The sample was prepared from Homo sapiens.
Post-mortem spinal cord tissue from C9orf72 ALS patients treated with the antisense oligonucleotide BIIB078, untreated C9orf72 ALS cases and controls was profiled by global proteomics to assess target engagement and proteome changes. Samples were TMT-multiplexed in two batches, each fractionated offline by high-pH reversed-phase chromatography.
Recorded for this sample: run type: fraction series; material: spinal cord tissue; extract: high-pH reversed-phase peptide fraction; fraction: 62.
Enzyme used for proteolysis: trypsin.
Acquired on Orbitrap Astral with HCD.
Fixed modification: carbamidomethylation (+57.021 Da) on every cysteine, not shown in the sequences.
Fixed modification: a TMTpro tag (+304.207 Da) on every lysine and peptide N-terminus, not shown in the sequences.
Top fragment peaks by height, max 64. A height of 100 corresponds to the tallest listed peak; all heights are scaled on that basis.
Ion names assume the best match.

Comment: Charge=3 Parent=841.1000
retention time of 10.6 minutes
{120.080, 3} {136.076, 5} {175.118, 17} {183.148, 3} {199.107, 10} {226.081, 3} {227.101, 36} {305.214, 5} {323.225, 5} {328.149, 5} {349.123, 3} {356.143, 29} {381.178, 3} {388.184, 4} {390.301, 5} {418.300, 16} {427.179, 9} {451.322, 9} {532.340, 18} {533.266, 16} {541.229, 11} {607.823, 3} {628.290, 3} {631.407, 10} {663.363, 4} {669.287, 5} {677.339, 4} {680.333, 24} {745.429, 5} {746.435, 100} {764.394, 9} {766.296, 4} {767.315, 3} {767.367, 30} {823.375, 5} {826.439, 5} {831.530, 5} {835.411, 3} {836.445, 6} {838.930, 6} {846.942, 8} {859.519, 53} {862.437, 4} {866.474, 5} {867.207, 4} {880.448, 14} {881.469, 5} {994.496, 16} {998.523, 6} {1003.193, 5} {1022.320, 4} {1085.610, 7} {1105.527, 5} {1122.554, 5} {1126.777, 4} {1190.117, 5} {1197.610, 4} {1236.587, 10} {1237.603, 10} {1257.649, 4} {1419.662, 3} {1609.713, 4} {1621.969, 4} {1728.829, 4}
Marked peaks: {"F immonium": 120.080, "y1": 175.118, "PE-CO internal": 199.107, "PE internal": 227.101, "tag ion": 305.214, "PEE internal": 356.143, "y3-NH3": 388.184, "a1": 390.301, "b1": 418.300, "PEEA internal": 427.179, "b2": 532.340, "y5": 533.266, "b3": 631.407, "y6": 680.333, "b4": 746.435, "y7": 767.367, "y15-NH3²⁺": 823.375, "b5": 859.519, "y8-H2O": 862.437, "y8": 880.448, "y9": 994.496, "b7": 1085.610, "y10-NH3": 1105.527, "y10": 1122.554, "y11": 1236.587, "y13-NH3": 1419.662}
Candidate: INVDIPEEANQNLSFGATER
Confidence: 99%
Other candidates: none found
Modifications: only the fixed ones
Calculated monoisotopic mass: 2520.2781 Da
From protein: Leucine-rich repeat-containing protein 40 (LRRC40, Q9H9A6)
Residues: 58-77